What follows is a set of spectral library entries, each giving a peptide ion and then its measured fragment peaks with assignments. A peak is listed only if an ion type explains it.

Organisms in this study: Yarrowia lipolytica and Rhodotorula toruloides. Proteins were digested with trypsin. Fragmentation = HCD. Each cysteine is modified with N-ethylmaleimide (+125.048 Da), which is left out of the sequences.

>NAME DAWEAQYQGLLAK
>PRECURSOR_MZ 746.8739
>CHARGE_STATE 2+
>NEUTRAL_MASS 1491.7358
| mass | Relative | Annotation |
| :--- | :--- | :--- |
| 147.111 | 24 | y1 |
| 159.077 | 10 | a2 |
| 159.090 | 84 | imm(W) |
| 218.149 | 13 | y2 |
| 316.127 | 23 | int WE |
| 331.232 | 10 | y3 |
| 373.148 | 24 | b3 |
| 501.337 | 15 | y5 |
| 502.189 | 23 | b4 |
| 629.392 | 17 | y6 |
| 653.839 | 12 | y11²⁺ |
| 792.458 | 40 | y7 |
| 903.483 | 17 | y8-NH3 |
| 920.516 | 36 | y8 |
| 991.554 | 100 | y9 |
| 1120.592 | 69 | y10 |
Assignment confidence: 99%

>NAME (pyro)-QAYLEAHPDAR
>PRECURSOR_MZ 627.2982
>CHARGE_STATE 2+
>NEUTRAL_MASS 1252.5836
| mass | Relative | Annotation |
| :--- | :--- | :--- |
| 110.070 | 37 | imm(H) |
| 136.075 | 27 | imm(Y) |
| 175.119 | 15 | y1 |
| 243.133 | 13 | int LE |
| 246.155 | 100 | y2 |
| 298.148 | 13 | y5²⁺ |
| 346.137 | 16 | b3 |
| 454.728 | 20 | y8²⁺ |
| 458.235 | 78 | y4 |
| 459.225 | 27 | b4 |
| 588.263 | 13 | b5 |
| 595.294 | 55 | y5 |
| 666.331 | 71 | y6 |
| 768.364 | 25 | a7 |
| 795.375 | 44 | y7 |
| 796.362 | 30 | b7 |
| 1008.453 | 37 | b9 |
Assignment confidence: 99%

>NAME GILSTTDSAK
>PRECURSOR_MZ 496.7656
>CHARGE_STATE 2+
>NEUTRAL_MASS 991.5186
| mass | Relative | Annotation |
| :--- | :--- | :--- |
| 129.101 | 1 | y1-H2O |
| 143.117 | 79 | a2 |
| 147.111 | 2 | y1 |
| 171.111 | 26 | b2 |
| 201.122 | 8 | y2-NH3 |
| 218.149 | 2 | y2 |
| 284.196 | 9 | b3 |
| 302.649 | 4 | y6-H2O²⁺ |
| 305.180 | 6 | y3 |
| 371.228 | 3 | b4 |
| 402.706 | 4 | y8-H2O²⁺ |
| 411.713 | 9 | y8²⁺ |
| 420.208 | 4 | y4 |
| 487.760 | 6 | p-H2O²⁺ |
| 521.255 | 11 | y5 |
| 604.293 | 2 | y6-H2O |
| 622.303 | 31 | y6 |
| 691.324 | 6 | y7-H2O |
| 709.334 | 100 | y7 |
| 804.408 | 8 | y8-H2O |
| 822.418 | 92 | y8 |
Assignment confidence: 99%